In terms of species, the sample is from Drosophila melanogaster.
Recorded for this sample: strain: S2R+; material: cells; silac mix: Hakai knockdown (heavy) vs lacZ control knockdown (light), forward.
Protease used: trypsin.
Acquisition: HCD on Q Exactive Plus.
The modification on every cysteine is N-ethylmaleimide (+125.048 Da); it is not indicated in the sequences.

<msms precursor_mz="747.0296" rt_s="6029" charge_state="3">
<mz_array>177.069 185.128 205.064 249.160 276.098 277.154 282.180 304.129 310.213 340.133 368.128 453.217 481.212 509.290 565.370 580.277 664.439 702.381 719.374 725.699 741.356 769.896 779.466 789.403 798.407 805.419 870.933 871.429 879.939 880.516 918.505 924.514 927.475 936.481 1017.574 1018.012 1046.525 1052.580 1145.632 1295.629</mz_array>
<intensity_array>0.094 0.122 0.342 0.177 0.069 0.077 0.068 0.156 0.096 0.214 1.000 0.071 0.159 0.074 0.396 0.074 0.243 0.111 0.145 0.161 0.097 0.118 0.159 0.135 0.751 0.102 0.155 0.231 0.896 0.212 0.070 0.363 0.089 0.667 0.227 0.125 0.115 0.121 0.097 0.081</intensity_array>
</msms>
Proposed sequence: M[Oxidation]GYLYGTYEQHTDVPLGIR[Label:13C(6)15N(4)]
Reliability: almost certain
Molecular formula: C94[13C]6H149N21[15N]4O31S
Calculated mass: 2238.0655 Da
Precursor error: +0.7 ppm
Explained intensity: 89%
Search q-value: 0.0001
From protein: Nuclear protein localization protein 4 homolog (Npl4, Q9VBP9)
Measured neutral mass: 2238.067 Da
Order taken from the database: Y8-E9, P15-I18
Peaks accounted for:
- a2, 177.07
- y1, 185.13
- b2, 205.06
- YL-CO internal, 249.16
- YL internal, 277.15
- b3-CH4SO, 304.13
- VPL internal, 310.21
- a3, 340.13
- b3, 368.13
- a4, 453.22
- b4, 481.21
- y9²⁺, 509.29
- y5, 565.37
- b5-CH4SO, 580.28
- y6, 664.44
- y12²⁺, 719.37
- precursor-CH4SO³⁺, 725.70
- precursor-NH3³⁺, 741.36
- y13²⁺, 769.90
- y7, 779.47
- y14-H2O²⁺, 789.40
- y14²⁺, 798.41
- y15-H2O²⁺, 870.93
- y15-NH3²⁺, 871.43
- y15²⁺, 879.94
- y8, 880.52
- y16-H2O²⁺, 927.48
- y16²⁺, 936.48
- y9, 1017.57
- y17²⁺, 1018.01
- y18²⁺, 1046.53
- y10, 1145.63